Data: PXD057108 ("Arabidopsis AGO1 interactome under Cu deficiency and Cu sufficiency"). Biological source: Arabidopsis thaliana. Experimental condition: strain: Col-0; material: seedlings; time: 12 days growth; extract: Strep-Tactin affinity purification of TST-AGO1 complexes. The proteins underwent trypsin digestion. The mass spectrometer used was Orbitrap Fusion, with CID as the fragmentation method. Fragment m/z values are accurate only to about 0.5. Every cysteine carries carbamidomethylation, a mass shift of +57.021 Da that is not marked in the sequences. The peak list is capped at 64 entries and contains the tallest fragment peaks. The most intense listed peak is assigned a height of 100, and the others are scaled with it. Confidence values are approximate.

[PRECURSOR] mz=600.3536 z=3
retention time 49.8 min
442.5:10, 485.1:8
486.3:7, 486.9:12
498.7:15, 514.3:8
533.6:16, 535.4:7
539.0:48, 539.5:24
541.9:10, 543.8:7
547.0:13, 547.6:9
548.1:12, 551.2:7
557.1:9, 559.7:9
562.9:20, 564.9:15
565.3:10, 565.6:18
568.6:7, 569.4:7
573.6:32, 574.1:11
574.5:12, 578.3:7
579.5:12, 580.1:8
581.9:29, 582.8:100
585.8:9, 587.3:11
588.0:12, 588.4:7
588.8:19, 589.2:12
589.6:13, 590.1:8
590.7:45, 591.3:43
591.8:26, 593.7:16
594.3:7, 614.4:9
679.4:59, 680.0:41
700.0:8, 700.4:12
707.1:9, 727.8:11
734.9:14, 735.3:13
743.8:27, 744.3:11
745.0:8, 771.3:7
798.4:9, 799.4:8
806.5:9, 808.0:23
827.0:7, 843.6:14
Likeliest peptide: LAKEPGEFVKLLQQAK
Certainty: 0.99
Could also be: none
PTMs: none; Formula: C83H139N21O23; Monoisotopic mass: 1798.0353 Da; Precursor mass error: +2.1 ppm; Matched intensity: 13%; Cleavages seen: 6 of 15; Measured neutral mass: 1798.039 Da
Explained peaks: 578.3 is b6-H2O; 587.3 is y5; 679.4 is y12²⁺; 700.4 is y6; 808.0 is y14²⁺; 827.0 is b15²⁺; 843.6 is y15²⁺